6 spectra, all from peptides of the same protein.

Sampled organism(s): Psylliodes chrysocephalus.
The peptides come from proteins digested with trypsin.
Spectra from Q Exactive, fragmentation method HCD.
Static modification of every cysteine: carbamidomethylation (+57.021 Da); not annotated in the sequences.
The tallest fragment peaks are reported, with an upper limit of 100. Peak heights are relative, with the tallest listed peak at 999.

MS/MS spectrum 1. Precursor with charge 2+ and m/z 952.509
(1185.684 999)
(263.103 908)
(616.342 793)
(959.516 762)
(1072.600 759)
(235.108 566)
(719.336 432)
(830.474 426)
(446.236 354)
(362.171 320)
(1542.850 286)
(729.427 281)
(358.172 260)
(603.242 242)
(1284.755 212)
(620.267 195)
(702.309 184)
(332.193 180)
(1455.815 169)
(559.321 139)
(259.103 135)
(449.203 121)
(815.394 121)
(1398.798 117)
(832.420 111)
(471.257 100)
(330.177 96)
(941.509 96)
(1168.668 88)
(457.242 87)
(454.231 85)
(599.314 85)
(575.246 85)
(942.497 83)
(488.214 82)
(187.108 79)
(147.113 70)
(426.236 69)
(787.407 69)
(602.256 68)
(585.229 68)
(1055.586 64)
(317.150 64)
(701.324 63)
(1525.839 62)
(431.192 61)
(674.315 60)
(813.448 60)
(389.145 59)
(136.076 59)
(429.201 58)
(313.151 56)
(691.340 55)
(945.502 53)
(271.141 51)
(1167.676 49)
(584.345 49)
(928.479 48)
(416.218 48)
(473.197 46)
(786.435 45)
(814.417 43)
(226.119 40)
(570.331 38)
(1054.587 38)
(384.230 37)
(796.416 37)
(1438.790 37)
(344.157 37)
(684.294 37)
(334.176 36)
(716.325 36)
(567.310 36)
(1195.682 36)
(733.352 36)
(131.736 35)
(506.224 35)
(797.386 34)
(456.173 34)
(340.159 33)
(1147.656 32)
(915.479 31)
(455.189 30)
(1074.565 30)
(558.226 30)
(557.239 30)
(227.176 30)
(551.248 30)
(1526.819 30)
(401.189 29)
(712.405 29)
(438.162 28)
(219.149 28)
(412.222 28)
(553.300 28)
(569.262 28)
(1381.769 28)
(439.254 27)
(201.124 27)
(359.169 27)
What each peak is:
y1	147.113
y3	332.193
y4	446.236
y5	559.321
y6	616.342
y7	729.427
y8	830.474
y9	959.516
y10	1072.600
y11	1185.684
y12	1284.755
y13	1398.798
y14	1455.815
y15	1542.850
b2	263.103
b3	362.171
b4	449.203
b5	506.224
b6	620.267
b7	719.336
b8	832.420
b9	945.502
y6-NH3	599.314
y7-NH3	712.405
y8-NH3	813.448
y9-H2O	941.509
y9-NH3	942.497
y9-H2O²⁺	471.257
y10-H2O	1054.587
y11-H2O	1167.676
y11-NH3	1168.668
y11-H2O²⁺	584.345
y13-NH3	1381.769
y14-NH3	1438.790
b3-H2O	344.157
b4-H2O	431.192
b5-H2O	488.214
b6-H2O	602.256
b6-NH3	603.242
b7-H2O	701.324
b7-NH3	702.309
b8-H2O	814.417
b8-NH3	815.394
b9-NH3	928.479
a2	235.108
a3	334.176
a7	691.340
internal VS	187.108
internal LI	227.176
internal SGN	259.103
internal GNV	271.141
internal VSGN	358.172
ID: DFVSGNVLIETIGLNGQK
Estimated confidence: near certain

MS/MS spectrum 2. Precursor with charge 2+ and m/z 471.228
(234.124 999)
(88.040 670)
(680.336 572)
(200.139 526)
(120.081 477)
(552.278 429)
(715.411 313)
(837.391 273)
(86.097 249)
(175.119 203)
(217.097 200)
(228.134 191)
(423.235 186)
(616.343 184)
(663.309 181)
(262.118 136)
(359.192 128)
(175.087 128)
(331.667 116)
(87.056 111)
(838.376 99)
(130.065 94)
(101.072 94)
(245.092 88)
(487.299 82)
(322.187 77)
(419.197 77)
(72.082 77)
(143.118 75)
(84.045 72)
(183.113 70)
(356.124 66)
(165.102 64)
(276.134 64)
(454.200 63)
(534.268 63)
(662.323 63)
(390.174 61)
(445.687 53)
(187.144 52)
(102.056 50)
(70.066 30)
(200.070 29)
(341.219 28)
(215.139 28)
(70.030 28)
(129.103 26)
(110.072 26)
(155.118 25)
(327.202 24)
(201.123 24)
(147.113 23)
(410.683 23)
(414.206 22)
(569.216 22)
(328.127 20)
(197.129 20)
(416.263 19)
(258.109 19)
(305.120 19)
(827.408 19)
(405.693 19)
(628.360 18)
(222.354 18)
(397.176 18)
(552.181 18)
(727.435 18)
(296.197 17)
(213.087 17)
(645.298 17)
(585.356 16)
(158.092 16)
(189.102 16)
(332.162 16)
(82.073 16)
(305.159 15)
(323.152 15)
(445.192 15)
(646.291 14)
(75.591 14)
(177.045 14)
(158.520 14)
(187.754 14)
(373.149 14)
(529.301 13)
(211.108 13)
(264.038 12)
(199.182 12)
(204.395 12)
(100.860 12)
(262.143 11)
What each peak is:
y1	175.119
y2	322.187
y3	423.235
y4	552.278
y5	680.336
y6	827.408
y6²⁺	414.206
b2	262.118
b3	390.174
y1-NH3	158.092
y2-NH3	305.159
y4-H2O	534.268
y5-H2O	662.323
y5-NH3	663.309
y5-H2O²⁺	331.667
y5-NH3²⁺	332.162
y6-NH3²⁺	405.693
b2-NH3	245.092
b3-NH3	373.149
a1	87.056
a2	234.124
internal QE	258.109
internal FQ	276.134
imm. E-H2O	84.045
imm. Q	101.072
imm. E	102.056
imm. F	120.081
ID: NFQETFR
Estimated confidence: near certain

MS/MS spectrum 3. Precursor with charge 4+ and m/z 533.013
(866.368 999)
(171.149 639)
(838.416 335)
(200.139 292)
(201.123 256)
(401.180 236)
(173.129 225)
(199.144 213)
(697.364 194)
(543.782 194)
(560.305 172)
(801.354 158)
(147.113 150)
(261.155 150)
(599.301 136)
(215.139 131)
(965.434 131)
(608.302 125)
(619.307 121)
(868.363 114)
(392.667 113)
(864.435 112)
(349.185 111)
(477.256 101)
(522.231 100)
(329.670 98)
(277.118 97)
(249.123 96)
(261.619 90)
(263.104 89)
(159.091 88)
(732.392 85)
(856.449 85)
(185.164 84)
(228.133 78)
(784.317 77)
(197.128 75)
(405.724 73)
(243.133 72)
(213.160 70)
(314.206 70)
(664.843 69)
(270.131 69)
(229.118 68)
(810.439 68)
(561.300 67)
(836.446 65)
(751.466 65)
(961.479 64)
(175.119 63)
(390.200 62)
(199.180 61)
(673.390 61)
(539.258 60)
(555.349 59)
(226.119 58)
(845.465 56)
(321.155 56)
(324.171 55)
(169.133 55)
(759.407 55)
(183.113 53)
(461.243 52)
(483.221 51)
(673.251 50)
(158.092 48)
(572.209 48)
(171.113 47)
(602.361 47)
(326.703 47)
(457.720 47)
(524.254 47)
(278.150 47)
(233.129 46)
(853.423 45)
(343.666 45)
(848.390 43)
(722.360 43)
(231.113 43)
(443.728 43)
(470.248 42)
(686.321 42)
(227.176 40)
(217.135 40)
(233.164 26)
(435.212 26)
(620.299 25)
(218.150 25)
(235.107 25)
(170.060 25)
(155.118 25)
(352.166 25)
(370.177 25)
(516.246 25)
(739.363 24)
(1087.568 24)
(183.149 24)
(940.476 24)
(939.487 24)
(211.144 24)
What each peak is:
y1	147.113
y2	261.155
y3	390.200
y5	560.305
y6	697.364
y6²⁺	349.185
y6³⁺	233.129
y7	810.439
y7²⁺	405.724
y8	939.487
y8²⁺	470.248
y9²⁺	543.782
y10²⁺	608.302
y11²⁺	664.843
y12²⁺	722.360
b5	539.258
b5²⁺	270.131
b6	686.321
b6²⁺	343.666
b7	801.354
b7²⁺	401.180
b8²⁺	457.720
y8-H2O²⁺	461.243
y10-H2O²⁺	599.301
b5-NH3	522.231
b5-NH3²⁺	261.619
b7-NH3	784.317
b7-NH3²⁺	392.667
ID: KTHGDFDLEFEIHGLENK
Estimated confidence: near certain

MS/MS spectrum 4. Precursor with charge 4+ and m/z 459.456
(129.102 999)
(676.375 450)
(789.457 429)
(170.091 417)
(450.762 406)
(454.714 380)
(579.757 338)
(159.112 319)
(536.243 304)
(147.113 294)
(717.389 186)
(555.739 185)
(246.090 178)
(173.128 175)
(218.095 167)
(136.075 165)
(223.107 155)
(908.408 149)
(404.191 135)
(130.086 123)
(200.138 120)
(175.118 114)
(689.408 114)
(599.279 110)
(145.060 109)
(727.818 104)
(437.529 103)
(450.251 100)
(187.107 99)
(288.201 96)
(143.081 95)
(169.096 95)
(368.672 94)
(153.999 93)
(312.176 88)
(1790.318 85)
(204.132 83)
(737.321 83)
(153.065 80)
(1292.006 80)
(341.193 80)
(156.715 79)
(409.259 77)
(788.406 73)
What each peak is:
y1	147.113
y2	204.132
y3	341.193
y5	599.279
y6²⁺	368.672
y7²⁺	404.191
y8²⁺	454.714
y9²⁺	536.243
y10²⁺	579.757
b2	246.090
y1-H2O	129.102
y1-NH3	130.086
y2-NH3	187.107
y14-NH3²⁺	737.321
a2	218.095
imm. Y	136.075
ID: NMVSGSTSYTAHEEHGK
Estimated confidence: near certain

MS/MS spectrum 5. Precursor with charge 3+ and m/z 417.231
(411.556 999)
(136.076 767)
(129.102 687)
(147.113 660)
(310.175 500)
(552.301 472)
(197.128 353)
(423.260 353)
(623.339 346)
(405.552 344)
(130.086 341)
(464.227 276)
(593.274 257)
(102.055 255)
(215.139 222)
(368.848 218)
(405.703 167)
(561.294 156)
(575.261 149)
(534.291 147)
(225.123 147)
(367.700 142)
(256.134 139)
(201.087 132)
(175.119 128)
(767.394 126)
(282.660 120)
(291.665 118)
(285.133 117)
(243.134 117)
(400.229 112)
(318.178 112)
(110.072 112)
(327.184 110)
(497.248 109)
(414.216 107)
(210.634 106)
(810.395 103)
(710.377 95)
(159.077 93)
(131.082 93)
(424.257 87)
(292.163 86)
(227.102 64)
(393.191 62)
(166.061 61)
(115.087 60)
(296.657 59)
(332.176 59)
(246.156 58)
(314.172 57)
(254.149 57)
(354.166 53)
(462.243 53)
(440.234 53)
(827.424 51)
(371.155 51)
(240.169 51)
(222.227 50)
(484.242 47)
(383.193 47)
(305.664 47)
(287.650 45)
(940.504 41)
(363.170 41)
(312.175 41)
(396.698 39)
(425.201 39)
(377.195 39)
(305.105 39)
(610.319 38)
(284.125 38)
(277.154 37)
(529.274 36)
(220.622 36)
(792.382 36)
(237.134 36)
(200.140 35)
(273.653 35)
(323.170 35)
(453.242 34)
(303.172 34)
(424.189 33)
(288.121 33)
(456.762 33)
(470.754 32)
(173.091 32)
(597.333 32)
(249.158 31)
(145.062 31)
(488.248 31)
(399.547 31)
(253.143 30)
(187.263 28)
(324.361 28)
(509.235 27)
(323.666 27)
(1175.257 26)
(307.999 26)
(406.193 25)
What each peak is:
y1	147.113
y2	310.175
y3	423.260
y4	552.301
y5	623.339
y5²⁺	312.175
y6	710.377
y7	767.394
y9²⁺	497.248
y10²⁺	561.294
b2²⁺	129.102
b6²⁺	314.172
b8	827.424
b8²⁺	414.216
b9	940.504
b9²⁺	470.754
y1-NH3	130.086
y2-H2O	292.163
y4-H2O	534.291
y5-H2O²⁺	303.172
y9-H2O²⁺	488.248
b2-NH3	240.169
b6-NH3	610.319
b6-NH3²⁺	305.664
b8-NH3	810.395
b8-NH3²⁺	405.703
b9-NH3²⁺	462.243
precursor-NH3³⁺	411.556
internal SA-CO	131.082
internal GS	145.062
internal SA	159.077
internal AE-CO	173.091
internal AE	201.087
internal EL-CO	215.139
internal EL-H2O	225.123
internal PE	227.102
internal EL	243.134
internal LY-CO	249.158
internal LY	277.154
internal PEG	284.125
internal SAE	288.121
internal PEGS	371.155
imm. E	102.055
imm. Y	136.076
ID: KKPEGSAELYK
Estimated confidence: near certain

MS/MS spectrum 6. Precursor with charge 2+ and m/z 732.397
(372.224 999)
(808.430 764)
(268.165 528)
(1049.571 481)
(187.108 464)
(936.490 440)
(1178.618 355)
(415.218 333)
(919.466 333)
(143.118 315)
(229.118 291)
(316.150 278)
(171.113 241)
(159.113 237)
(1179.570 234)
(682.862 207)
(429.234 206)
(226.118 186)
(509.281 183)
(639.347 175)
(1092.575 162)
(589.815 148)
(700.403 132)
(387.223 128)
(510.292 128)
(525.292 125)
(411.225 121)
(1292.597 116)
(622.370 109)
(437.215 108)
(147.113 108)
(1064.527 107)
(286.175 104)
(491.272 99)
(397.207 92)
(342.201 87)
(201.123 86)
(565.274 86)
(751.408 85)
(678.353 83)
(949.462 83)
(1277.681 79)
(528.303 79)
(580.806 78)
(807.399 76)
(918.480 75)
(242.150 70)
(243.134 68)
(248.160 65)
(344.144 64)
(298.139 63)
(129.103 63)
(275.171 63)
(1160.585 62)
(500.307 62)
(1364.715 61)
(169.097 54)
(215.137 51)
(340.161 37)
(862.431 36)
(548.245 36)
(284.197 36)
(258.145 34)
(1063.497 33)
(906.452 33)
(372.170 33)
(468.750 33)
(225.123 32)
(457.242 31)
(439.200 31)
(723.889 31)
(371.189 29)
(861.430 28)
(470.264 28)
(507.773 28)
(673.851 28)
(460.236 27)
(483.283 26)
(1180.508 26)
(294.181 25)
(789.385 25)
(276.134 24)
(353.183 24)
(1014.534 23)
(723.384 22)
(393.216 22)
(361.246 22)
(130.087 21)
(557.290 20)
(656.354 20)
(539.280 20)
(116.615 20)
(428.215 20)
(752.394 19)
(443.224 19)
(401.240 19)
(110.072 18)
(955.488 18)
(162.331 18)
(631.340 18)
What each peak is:
y1	147.113
y2	275.171
y3	372.224
y4	509.281
y5	622.370
y6	751.408
y7	808.430
y8	936.490
y8²⁺	468.750
y9	1049.571
y9²⁺	525.292
y10	1178.618
y10²⁺	589.815
y11	1277.681
y11²⁺	639.347
y12	1364.715
y12²⁺	682.862
b2	187.108
b3	286.175
b4	415.218
b5	528.303
b6	656.354
b10	1092.575
y1-H2O	129.103
y1-NH3	130.087
y2-NH3	258.145
y4-H2O	491.272
y8-H2O	918.480
y8-NH3	919.466
y8-NH3²⁺	460.236
y10-H2O²⁺	580.806
y12-H2O²⁺	673.851
b2-H2O	169.097
b3-H2O	268.165
b4-H2O	397.207
b5-H2O	510.292
a2	159.113
a4	387.223
a5	500.307
precursor-H2O²⁺	723.384
precursor-NH3²⁺	723.889
internal VE-CO	201.123
internal EL-CO	215.137
internal EL-H2O	225.123
internal PQ	226.118
internal VE	229.118
internal LQ	242.150
internal EL	243.134
internal SVE-H2O	298.139
internal SVE	316.150
internal VEL	342.201
internal ELQ-H2O	353.183
internal ELQ	371.189
internal ELQG	428.215
internal SVEL	429.234
internal GELH	437.215
internal VELQ	470.264
imm. H	110.072
ID: VSVELQGELHPQK
Estimated confidence: near certain

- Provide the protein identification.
  Apolipophorin (PSYICH_LOCUS3168, A0A9P0CET2).